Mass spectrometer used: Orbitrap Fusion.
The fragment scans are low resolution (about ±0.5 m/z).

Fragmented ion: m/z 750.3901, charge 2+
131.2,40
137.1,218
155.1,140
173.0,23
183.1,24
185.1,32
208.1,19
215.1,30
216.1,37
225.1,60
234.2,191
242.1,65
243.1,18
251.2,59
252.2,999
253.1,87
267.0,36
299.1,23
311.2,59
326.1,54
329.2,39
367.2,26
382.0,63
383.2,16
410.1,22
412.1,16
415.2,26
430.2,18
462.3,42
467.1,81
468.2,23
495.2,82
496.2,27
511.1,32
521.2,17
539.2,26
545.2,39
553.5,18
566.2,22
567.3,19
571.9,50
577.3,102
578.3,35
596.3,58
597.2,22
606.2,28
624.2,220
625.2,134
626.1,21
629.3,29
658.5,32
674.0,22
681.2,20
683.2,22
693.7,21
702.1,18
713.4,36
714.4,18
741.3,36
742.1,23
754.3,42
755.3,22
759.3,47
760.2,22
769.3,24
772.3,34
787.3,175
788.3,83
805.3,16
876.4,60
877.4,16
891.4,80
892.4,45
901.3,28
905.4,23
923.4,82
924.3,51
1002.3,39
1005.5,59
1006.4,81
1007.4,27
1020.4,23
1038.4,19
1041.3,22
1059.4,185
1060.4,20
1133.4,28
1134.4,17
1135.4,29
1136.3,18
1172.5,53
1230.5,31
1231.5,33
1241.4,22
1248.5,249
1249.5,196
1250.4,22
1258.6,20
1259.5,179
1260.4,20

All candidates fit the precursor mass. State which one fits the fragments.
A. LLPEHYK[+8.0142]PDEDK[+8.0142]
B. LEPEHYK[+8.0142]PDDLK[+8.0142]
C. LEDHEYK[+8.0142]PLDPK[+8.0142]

C = LEDHEYK[+8.0142]PLDPK[+8.0142].

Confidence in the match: 99%
Fragment ions: 252.2 y2+, 1248.5 b10+, 624.2 b5+, 137.1 y1-H2O+, 1249.5 b10+ iso1, 234.2 y2-H2O+, 787.3 b6+, 155.1 y1+, 577.3 y5+, 788.3 b6+ iso1, 495.2 b4+, 923.4 b7+, 467.1 a4+, 876.4 y7+, 225.1 b2-H2O+, 1005.5 y8+, 596.3 a5+, 924.3 b7+ iso1, 759.3 a6+, 1002.3 b8-H2O+, 713.4 y6+, 578.3 y5+ iso1, 1231.5 b10-NH3+, 1230.5 b10-H2O+, 215.1 a2+, 629.3 y10++, 606.2 b5-H2O+, 1133.4 b9+, 496.2 b4+ iso1, 367.2 y3+, 769.3 b6-H2O+, 905.4 b7-H2O+, 1020.4 b8+, 714.4 y6+ iso1, 1134.4 b9+ iso1, 877.4 y7+ iso1